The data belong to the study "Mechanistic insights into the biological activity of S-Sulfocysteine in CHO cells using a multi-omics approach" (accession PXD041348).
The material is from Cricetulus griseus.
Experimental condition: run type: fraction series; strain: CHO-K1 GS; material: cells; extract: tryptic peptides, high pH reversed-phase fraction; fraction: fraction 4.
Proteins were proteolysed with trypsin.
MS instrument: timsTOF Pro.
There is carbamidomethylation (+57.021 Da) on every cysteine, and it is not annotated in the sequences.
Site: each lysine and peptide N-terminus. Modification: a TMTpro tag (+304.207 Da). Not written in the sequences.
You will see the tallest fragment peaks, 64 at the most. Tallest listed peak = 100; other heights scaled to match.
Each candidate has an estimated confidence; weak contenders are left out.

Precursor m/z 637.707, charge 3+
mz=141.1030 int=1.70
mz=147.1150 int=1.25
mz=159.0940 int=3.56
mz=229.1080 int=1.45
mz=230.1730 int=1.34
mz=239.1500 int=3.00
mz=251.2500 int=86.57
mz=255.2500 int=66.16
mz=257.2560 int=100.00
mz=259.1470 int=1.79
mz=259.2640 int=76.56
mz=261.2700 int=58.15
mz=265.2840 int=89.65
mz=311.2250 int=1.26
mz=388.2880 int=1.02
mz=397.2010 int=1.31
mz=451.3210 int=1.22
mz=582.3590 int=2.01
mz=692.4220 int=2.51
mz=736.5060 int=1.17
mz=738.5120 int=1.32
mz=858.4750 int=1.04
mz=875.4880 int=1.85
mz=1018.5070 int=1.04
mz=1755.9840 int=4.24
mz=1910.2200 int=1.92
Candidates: {"GKVCFEMK": 0.90}
Modified residues: only the fixed ones
Elemental formula: C67[13C]21H146N14[15N]6O21S2
Intensity explained: 1%
Cleavages seen: 4 of 7
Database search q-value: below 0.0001
Peaks accounted for:
451.32 → y1
582.36 → y2
858.48 → y4
1018.51 → y5